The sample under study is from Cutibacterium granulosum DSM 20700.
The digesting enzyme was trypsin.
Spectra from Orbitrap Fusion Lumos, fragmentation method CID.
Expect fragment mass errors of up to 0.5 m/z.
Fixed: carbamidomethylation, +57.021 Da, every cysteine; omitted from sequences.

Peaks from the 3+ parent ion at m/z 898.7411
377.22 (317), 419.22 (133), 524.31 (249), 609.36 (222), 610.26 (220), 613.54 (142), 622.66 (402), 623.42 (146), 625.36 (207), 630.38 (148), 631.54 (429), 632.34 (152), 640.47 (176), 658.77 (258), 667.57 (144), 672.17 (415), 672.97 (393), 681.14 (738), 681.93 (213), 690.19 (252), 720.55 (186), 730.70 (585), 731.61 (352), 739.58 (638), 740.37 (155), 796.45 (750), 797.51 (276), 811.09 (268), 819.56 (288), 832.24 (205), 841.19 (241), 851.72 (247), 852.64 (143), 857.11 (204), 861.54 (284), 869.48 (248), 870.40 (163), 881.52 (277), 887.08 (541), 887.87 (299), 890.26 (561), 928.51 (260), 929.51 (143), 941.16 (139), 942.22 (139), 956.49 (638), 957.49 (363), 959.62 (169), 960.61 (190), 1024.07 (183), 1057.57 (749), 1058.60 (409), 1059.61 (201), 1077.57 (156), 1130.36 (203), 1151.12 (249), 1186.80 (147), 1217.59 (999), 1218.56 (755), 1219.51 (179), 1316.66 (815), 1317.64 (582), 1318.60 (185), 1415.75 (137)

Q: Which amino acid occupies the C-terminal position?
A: R (arginine).

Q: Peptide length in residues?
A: Length: 23 residues.

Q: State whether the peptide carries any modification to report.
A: No modifications to list.

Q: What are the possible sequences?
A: {"QGIHPDYHETTVVCTCGNTFTTR": "99%"}

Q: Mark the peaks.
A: y(10) 1217.59, y(11) 1316.66, y(10) iso1 1218.56, y(7) 796.45, y(9) 1057.57, b(12)-H2O 2+ 681.14, b(13) 2+ or y(6) 739.58, y(8) 956.49, y(11) iso1 1317.64, b(11)-H2O 2+ 631.54, y(9) iso1 1058.60, y(8) iso1 957.49, y(3) 377.22, b(14) 2+ 819.56, y(7) iso1 797.51, y(11) 2+ 658.77, b(12) 2+ 690.19, y(4) 524.31, y(10) 2+ 609.36, y(5) 625.36, y(19) 2+ 1130.36, y(17) 2+ 1024.07, b(11) 2+ 640.47, b(9) 1077.57, b(6)-H2O 630.38, b(16)-H2O 2+ 941.16, y(12) 1415.75